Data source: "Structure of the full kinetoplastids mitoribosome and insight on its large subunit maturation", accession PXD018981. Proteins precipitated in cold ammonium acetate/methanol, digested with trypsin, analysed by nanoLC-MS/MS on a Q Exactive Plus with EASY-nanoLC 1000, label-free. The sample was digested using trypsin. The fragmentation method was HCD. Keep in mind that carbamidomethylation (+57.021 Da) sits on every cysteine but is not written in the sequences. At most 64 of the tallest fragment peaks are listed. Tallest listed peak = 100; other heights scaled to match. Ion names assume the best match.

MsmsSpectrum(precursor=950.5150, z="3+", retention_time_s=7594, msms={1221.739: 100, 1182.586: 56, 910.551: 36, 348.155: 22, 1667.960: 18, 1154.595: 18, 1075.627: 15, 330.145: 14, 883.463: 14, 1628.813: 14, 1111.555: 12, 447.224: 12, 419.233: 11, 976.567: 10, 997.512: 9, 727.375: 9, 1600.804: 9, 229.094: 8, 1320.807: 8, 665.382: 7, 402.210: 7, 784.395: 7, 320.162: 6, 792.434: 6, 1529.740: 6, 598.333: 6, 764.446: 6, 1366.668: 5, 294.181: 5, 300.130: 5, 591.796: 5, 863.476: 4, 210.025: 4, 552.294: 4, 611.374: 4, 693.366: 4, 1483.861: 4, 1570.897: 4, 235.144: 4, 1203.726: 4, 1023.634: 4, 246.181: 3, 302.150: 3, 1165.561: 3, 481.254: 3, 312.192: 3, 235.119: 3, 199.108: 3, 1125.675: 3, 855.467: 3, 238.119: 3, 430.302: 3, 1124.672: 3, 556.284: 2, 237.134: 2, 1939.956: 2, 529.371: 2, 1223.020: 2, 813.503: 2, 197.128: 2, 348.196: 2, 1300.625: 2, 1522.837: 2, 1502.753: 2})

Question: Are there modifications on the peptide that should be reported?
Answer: No.

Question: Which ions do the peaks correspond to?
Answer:
197.128	int PV
199.108	int PT
229.094	int NN
235.119	int PH
246.181	y2
294.181	int PTL-H2O
300.130	int NNA
312.192	int PTL
330.145	int PSY-H2O
348.155	int PSY
402.210	b4
430.302	y4
447.224	int PSYV
481.254	b5-H2O
529.371	y5
552.294	int PHFVA
556.284	b11 2+
591.796	b12 2+
598.333	b6
611.374	y11 2+
665.382	int PHFVAL
727.375	b7
784.395	b8
813.503	y7
855.467	a9
883.463	b9
910.551	y8
997.512	b10
1023.634	y9
1111.555	b11
1124.672	y10
1125.675	y10 iso1
1154.595	a12
1165.561	b12-NH3
1182.586	b12
1203.726	y11-H2O
1221.739	y11
1320.807	y12
1366.668	b14
1483.861	y13
1529.740	b15
1570.897	y14
1600.804	a16
1628.813	b16
1667.960	y15

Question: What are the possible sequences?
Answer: SSARPVEGVNNAPSYVPTLPHFVALVK (99%)

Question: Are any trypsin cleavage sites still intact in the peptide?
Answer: Missed sites: 0.

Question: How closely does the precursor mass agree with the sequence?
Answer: By calculation the m/z is 950.5151, which means an error of -0.1 ppm.